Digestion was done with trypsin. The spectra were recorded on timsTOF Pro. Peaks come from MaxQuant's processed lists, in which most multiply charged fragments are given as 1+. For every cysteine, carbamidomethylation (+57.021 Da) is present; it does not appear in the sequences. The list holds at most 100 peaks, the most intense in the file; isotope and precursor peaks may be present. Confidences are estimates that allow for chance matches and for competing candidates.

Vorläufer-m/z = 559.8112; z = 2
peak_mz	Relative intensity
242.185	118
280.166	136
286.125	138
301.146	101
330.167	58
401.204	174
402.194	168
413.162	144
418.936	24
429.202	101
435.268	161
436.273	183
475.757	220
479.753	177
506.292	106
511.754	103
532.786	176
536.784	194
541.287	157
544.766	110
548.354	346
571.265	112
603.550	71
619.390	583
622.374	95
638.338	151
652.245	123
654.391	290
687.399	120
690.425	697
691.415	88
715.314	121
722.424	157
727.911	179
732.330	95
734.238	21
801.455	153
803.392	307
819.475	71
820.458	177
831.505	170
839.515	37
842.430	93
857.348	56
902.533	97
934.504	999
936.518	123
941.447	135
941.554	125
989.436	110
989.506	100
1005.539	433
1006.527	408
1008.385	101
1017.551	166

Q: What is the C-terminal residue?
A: Residue: arginine (R).

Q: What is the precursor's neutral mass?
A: The m/z less the proton mass (1.00728), all multiplied by 2, is 1117.608 Da.

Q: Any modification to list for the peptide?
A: No, none.

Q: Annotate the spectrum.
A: {"435.268": "y3 +FLR", "548.354": "y4 +L", "619.390": "y5 +A", "690.425": "y6 +A", "819.475": "y7 +E", "934.504": "y8 +D", "1005.539": "y9 +A", "429.202": "b4", "571.265": "b6 +AA", "801.455": "y7-H2O", "401.204": "a4"}

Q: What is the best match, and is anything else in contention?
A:
- LADEAALFLR [0.99]

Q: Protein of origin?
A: Steryl-sulfatase (Sts, P50427), residues 272 to 281.

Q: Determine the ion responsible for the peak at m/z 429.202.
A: The signal at m/z 429.202 corresponds to b4, namely the first 4 residues (LADE), charge 1+.

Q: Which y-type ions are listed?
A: y3, y4, y5, y6, y7, y8 and y9.

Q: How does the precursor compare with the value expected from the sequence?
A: That is an error of -4.7 ppm, since the calculated m/z is 559.8139.